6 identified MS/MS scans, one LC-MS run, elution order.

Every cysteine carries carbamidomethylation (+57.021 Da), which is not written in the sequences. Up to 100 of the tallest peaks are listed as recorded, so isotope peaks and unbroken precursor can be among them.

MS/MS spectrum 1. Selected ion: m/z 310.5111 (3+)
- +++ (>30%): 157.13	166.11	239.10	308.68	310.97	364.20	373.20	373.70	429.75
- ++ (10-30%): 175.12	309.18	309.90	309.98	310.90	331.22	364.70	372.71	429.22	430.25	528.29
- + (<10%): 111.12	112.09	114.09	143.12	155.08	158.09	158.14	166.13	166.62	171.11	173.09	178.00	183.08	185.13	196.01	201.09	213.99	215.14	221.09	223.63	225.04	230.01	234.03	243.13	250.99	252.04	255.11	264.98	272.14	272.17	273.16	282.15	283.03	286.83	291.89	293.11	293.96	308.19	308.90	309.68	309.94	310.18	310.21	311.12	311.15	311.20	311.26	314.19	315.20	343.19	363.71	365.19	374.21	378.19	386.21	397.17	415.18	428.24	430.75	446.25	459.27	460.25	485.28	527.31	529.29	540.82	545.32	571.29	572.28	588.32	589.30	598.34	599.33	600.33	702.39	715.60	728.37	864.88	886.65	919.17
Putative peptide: ALEAVN[Deamidated]RR (prob. 0.99)
Bonds covered: 7 of 7 | Protein's organism: Homo sapiens | Stretches of unproven order: none
Marked peaks: y6^2 (373.20), a2 (157.13), y2^2 (166.11), y7^2 (429.75), y5^2 (308.68), y6^2 M+1 (373.70), y6-18^2 (364.20), y1 (175.12), y3-17 (429.22), y7^2 M+1 (430.25), y6-18^2 M+1 (364.70), y2 (331.22), y4-17 (528.29), y5^2 M+1 (309.18), b2 (185.13), y2^2 M+1 (166.62), y6^2 M+2 (374.21), int(LE-28) (215.14), int(EA-28) (173.09), y5-17 (599.33), int(EA) (201.09), int(LE) (243.13), y2-17 (314.19), y4^2 (273.16), int(EA-18) (183.08), immonium R-17 (112.09), a2 M+1 (158.14), y5-17 M+1 (600.33), y3^2 (223.63), y7^2 M+2 (430.75), y6-17 (728.37), int(AV-28) (143.12), y3-18 (428.24), y4-18 (527.31), y4 (545.32), y7^3 (286.83), int(EAVN[Deamidated]) (415.18), y2-17 M+1 (315.20), y1-17 (158.09), y5^2 M+2 (309.68), int(AV) (171.11), int(N[Deamidated]R) (272.14), y3 (446.25)

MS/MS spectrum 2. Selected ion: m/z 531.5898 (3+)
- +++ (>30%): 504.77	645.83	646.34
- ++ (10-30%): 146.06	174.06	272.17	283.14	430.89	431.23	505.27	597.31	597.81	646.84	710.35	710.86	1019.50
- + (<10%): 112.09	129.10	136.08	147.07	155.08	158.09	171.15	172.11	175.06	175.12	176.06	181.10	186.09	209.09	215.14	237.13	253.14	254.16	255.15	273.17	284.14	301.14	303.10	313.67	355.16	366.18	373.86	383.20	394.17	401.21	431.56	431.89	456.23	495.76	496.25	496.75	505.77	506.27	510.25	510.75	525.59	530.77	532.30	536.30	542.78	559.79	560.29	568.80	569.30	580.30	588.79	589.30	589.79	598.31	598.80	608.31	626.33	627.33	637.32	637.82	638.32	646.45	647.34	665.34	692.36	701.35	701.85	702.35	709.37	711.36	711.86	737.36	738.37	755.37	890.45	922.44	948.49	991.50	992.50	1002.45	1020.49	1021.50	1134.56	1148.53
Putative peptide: [Acetyl]-MEPGQPREPQEPR (prob. 0.99)
Bonds covered: 10 of 12 | Protein's organism: Homo sapiens | Stretches of unproven order: P6-R7, P9-Q10
Marked peaks: y11^2 (645.83), y11^2 M+1 (646.34), y8^2 (504.77), y2 (272.17), y11^3 (430.89), y8^2 M+1 (505.27), y10^2 (597.31), y11^2 M+2 (646.84), y12^2 (710.35), a1 (146.06), b1 (174.06), y11^3 M+1 (431.23), y12^2 M+1 (710.86), int(PGQ) (283.14), y10^2 M+1 (597.81), y12-18^2 (701.35), y12^2 M+2 (711.36), y11^3 M+2 (431.56), y5 (626.33), y8^2 M+2 (505.77), y6-18 (737.36), y11^2 M+3 (647.34), y12-18^2 M+1 (701.85), y8-17 (991.50), y11-17^2 (637.32), y2-17 (255.15), y2 M+1 (273.17), y9^2 (568.80), y10^2 M+2 (598.31), int(GQ) (186.09), y8-17^2 (496.25), y10-17^2 (588.79), y11-17^2 M+1 (637.82), b2 (303.10), y12-18^2 M+2 (702.35), y1 (175.12), y9^2 M+1 (569.30), y8-17 M+1 (992.50), int(PGQPRE) (665.34), y5 M+1 (627.33), y10-17^2 M+1 (589.30), y12^2 M+3 (711.86), y8-17^2 M+1 (496.75), y6-18 M+1 (738.37), int(PGQ) M+1 (284.14), y8-18^2 (495.76), y6 (755.37), y11-17^2 M+2 (638.32), y8^2 M+3 (506.27), y9-17^2 (560.29), y3-18 (383.20), int(PG) (155.08), parent-18^3 (525.59), y5-18 (608.31), y5^2 (313.67), a1 M+1 (147.07), y3 (401.21), y9-18^2 (559.79), immonium R-17 (112.09), y1-17 (158.09), y11^3 M+3 (431.89), int(PGQPR) (536.30), int(EPQ) (355.16), y2-18 (254.16), b1 M+1 (175.06)

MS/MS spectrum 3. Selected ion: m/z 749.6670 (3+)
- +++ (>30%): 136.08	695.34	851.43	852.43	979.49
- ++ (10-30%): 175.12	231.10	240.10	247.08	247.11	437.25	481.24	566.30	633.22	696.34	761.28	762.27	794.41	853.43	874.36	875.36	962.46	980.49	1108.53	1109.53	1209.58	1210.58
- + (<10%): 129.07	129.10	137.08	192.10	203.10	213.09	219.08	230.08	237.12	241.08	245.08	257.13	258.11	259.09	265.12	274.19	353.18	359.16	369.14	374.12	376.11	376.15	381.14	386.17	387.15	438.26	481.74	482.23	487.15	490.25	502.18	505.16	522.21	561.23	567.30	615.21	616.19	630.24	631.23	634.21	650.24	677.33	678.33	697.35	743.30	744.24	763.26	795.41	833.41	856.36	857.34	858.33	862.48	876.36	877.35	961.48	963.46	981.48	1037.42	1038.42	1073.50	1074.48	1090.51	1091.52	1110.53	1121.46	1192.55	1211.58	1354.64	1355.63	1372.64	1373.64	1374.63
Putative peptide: MDEEQQIYTEQGVEEYVR selected as M+1 (prob. 0.90)
Bonds covered: 15 of 17 | Protein's organism: Homo sapiens | Stretches of unproven order: M1-D2
Marked peaks: y7 (851.43), y5 (695.34), y7 M+1 (852.43), immonium Y (136.08), y8 (979.49), y4 (566.30), y8 M+1 (980.49), y5 M+1 (696.34), y6 (794.41), y3 (437.25), b6 (761.28), y10 M+1 (1210.58), b7 (874.36), y1 (175.12), y8-17 (962.46), y9 (1108.53), y10 (1209.58), y9 M+1 (1109.53), y8-18^2 (481.24), int(EQ-18) (240.10), int(TE) (231.10), b5 (633.22), b2 (247.08), y7 M+2 (853.43), int(YT-18) (247.11), y8-17 M+1 (963.46), y11 (1372.64), y6 M+1 (795.41), y11 M+1 (1373.64), y10 M+2 (1211.58), y4 M+1 (567.30), y8 M+2 (981.48), int(EE) (259.09), int(EQ) (258.11), int(YT) (265.12), y2 (274.19), int(EEQ-18) (369.14), b4 (505.16), y5-18 (677.33), int(DEE) (374.12), int(EE-18) (241.08), b7-17 (857.34), int(DE) (245.08), int(YT-28) (237.12), int(TEQ) (359.16), int(TE-28) (203.10), y5-18 M+1 (678.33), y8-18^2 M+1 (481.74), y9 M+2 (1110.53), int(TE-18) (213.09), y5 M+2 (697.35), y11-17 (1355.63), a2 (219.08), y3 M+1 (438.26), b8 M+1 (1038.42), y8-18 (961.48), y10-17 (1192.55), int(QQ) (257.13), int(DEEQ) (502.18), b4-18 (487.15), int(EEQ) (387.15), b5-18 (615.21), immonium Y M+1 (137.08), b8 (1037.42), y11-18 (1354.64), y8^2 (490.25), int(EQQ) (386.17), b5-17 (616.19), y7-18 (833.41), b7-18 (856.36)

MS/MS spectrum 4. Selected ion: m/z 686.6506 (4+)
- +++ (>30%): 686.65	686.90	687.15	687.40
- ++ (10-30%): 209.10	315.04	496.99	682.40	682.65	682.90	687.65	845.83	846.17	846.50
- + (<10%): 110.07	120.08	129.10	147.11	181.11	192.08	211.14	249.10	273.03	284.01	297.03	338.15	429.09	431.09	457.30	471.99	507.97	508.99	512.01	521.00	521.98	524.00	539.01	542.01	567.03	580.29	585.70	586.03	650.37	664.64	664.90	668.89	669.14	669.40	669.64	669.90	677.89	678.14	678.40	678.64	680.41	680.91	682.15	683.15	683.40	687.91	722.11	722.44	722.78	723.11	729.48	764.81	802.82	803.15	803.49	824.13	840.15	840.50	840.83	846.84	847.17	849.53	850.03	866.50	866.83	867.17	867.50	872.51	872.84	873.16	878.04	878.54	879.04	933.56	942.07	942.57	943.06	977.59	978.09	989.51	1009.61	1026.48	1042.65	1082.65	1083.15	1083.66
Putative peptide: AHENKPLAQGPLKGFLEALGRLQKK (prob. 0.99)
Bonds covered: 14 of 24 | Protein's organism: Homo sapiens | Stretches of unproven order: P6-L7, P11-K13, G14-L16, A18-L19, G20-K24
Marked peaks: parent^4 M+1 (686.90), parent^4 M+2 (687.15), parent^4 (686.65), parent^4 M+3 (687.40), b2 (209.10), parent-17^4 (682.40), parent-17^4 M+1 (682.65), y23^3 (845.83), y23^3 M+2 (846.50), parent-17^4 M+2 (682.90), y23^3 M+1 (846.17), y24^4 M+1 (669.14), y24^4 (668.89), y16^2 M+1 (878.54), y20^2 M+1 (1083.15), b24^3 (866.50), parent-17^4 M+3 (683.15), b24^3 M+2 (867.17), y1-18 (129.10), b24^3 M+1 (866.83), parent-18^4 (682.15), y20^3 M+1 (722.44), y20^2 (1082.65), b3 (338.15), y20^2 M+2 (1083.66), y16^2 (878.04), y24^4 M+2 (669.40), y1 (147.11), y23^3 M+3 (846.84), y20^3 (722.11), y20^3 M+2 (722.78), y12^2 (680.41), y22^3 M+2 (803.49), y24^4 M+3 (669.64), y16^2 M+2 (879.04), b24^3 M+3 (867.50), y15^2 M+1 (850.03), immonium F (120.08), y22^3 M+1 (803.15), y22^3 (802.82), y17^2 M+1 (942.57), b5 (580.29), y18^2 M+1 (978.09), y15^2 (849.53), immonium H (110.07), y20^3 M+3 (723.11), y17^2 (942.07), y21^3 (764.81), y12^2 M+1 (680.91), a2 (181.11), y8^2 (457.30), y18^2 (977.59), y16^3 (585.70), b9 (989.51), y16^3 M+1 (586.03), y17-17^2 (933.56), y9 (1042.65), y6 (729.48), y17^2 M+2 (943.06)

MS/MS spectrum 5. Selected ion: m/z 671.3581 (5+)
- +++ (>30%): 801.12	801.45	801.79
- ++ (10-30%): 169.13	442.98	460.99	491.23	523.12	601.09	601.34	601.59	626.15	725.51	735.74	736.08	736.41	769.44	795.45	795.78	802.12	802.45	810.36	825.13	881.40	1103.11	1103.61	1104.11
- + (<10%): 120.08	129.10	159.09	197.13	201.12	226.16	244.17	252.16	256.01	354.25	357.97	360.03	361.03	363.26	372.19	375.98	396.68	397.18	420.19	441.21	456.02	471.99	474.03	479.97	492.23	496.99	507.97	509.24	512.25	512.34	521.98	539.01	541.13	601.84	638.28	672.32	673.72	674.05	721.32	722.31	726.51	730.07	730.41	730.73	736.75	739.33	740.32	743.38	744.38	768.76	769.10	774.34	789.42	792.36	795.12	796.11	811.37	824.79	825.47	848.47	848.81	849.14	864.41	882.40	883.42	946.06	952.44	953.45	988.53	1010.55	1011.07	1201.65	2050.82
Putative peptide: EPGPGAETAAAPVWEEAKIFYDNLAPKKKPK (prob. 0.90)
Bonds covered: 12 of 30 | Protein's organism: Homo sapiens | Stretches of unproven order: E1-A6, E15-D22, N23-A25, P26-K29, P30-K31
Marked peaks: y20^3 M+1 (801.45), y20^3 (801.12), y20^3 M+2 (801.79), y20^3 M+3 (802.12), b9 (810.36), b10 (881.40), y18^3 M+1 (736.08), y18^3 M+2 (736.41), y18^2 M+1 (1103.61), y18^2 M+2 (1104.11), y18^2 (1103.11), y18^3 (735.74), y6 (725.51), b6-18 (491.23), b10 M+1 (882.40), b11 (952.44), y22^3 M+1 (848.81), b8-18 (721.32), b8 (739.33), b9 M+1 (811.37), y2 (244.17), y22^3 (848.47), y22^3 M+2 (849.14), y1-18 (129.10), y6^2 (363.26), b7 (638.28), b6 (509.24), b5-18 (420.19), y9^2 (512.34), y19^3 M+1 (769.10), y18^3 M+3 (736.75), immonium W (159.09), y21^3 (824.79), y19^3 (768.76), b11 M+1 (953.45), y2-18 (226.16), immonium F (120.08), y6 M+1 (726.51), b9-18 (792.36), b8-18 M+1 (722.31), b6-18 M+1 (492.23), y3-18 (354.25), y17^3 (673.72)

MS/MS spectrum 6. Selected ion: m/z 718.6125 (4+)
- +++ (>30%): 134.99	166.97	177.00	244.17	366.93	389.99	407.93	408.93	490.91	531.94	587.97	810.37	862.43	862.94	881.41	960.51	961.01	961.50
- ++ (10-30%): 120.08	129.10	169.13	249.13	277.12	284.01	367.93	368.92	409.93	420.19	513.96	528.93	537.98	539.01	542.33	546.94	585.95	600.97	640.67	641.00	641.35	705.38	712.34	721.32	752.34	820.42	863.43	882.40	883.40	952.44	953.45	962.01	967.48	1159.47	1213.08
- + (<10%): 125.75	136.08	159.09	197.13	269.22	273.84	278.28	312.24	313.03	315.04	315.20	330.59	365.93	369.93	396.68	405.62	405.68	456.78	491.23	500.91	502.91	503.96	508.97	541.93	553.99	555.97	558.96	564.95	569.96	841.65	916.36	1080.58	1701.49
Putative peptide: EPGPGAETAAAPVWEEAKIFYDNLAPK (prob. 0.90)
Bonds covered: 10 of 26 | Protein's organism: Homo sapiens | Stretches of unproven order: E1-A9, P12-V13, W14-K18, Y21-D22, N23-L24, P26-K27
Marked peaks: y16^2 M+1 (961.01), y16^2 (960.51), y14^2 (862.43), y2 (244.17), y16^2 M+2 (961.50), b9 (810.37), b10 (881.41), immonium F (120.08), b11 (952.44), y8 (967.48), y1-18 (129.10), y16^2 M+3 (962.01), b5-18 (420.19), y7 (820.42), b8-18 (721.32), y16^3 (640.67), y5 (542.33), b6-18 (491.23), y9 (1080.58), y3 (315.20), immonium W (159.09), immonium Y (136.08)

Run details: The sample is from Homo sapiens. Proteins were cut into peptides with trypsin. Note that fragmentation was by HCD.